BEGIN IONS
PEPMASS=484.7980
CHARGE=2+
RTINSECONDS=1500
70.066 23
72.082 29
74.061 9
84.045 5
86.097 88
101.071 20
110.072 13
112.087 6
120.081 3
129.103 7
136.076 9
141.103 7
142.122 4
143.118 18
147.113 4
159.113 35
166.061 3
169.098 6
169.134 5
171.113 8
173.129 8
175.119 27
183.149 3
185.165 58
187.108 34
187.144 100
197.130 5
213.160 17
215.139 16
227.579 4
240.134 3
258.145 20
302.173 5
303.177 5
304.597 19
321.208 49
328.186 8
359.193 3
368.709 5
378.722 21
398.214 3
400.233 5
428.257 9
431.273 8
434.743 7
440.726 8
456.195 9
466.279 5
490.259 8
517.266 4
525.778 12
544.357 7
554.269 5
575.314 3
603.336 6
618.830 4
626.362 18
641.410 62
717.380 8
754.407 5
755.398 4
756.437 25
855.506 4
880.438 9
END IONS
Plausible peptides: {"IVDPLKQR": "confident"}
Modifications: none | Chemical formula: C43H77N13O12 | Calculated mass: 967.5815 Da | Precursor mass error: -0.0 ppm | Cleavages seen: 7 of 7 | Taxon: Frankia alni | Order not shown by the fragments: none
Annotation: y1 at 175.119, y2 at 303.177, y3 at 431.273, y4 at 544.357, y5 at 641.410, y5 2+ at 321.208, y6 at 756.437, y6 2+ at 378.722, y7 at 855.506, y7 2+ at 428.257, b2 at 213.160, b3 at 328.186, a2 at 185.165, imm. P at 70.066, imm. V at 72.082, imm. Q-NH3 at 84.045, imm. L/I at 86.097, imm. Q at 101.071, imm. R-NH3 at 112.087

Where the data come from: Source species: Frankia alni ACN14a. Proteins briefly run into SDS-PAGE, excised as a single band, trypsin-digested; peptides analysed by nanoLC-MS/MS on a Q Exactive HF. enzyme=trypsin.